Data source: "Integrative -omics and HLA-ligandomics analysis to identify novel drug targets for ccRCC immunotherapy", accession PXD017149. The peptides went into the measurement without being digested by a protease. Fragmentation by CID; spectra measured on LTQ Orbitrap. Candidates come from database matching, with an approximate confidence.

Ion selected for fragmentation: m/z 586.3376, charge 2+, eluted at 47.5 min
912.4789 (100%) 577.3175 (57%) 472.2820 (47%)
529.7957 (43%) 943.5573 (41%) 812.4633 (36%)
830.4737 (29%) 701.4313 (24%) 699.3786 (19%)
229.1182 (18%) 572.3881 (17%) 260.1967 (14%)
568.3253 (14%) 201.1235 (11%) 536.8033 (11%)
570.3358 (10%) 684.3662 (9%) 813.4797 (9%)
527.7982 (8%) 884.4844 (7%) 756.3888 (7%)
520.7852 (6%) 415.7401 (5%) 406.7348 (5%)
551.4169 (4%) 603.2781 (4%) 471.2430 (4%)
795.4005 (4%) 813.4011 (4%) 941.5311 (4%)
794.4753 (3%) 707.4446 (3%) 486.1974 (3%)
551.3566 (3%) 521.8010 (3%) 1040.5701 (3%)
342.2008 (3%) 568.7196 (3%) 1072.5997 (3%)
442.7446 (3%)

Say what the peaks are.
- y2 +KL, 260.1967
- y5 +RGV, 572.3881
- y6 +E, 701.4313
- y7 +E, 830.4737
- y7++, 415.7401
- y8 +I, 943.5573
- y8++, 472.2820
- y9 +E, 1072.5997
- y9++, 536.8033
- b2 +VE, 229.1182
- b3 +I, 342.2008
- b4 +E, 471.2430
- b6 +ER, 756.3888
- b8 +GV, 912.4789
- b9 +K, 1040.5701
- b9++, 520.7852
- y7-H2O, 812.4633
- y7-H2O++, 406.7348
- y9-H2O++, 527.7982
- b7-H2O, 795.4005
- a2, 201.1235
- a8, 884.4844

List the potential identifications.
VEIEERGVKL - very high

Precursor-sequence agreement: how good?
The theoretical value, m/z 586.3377, yields a relative error of -0.2 ppm.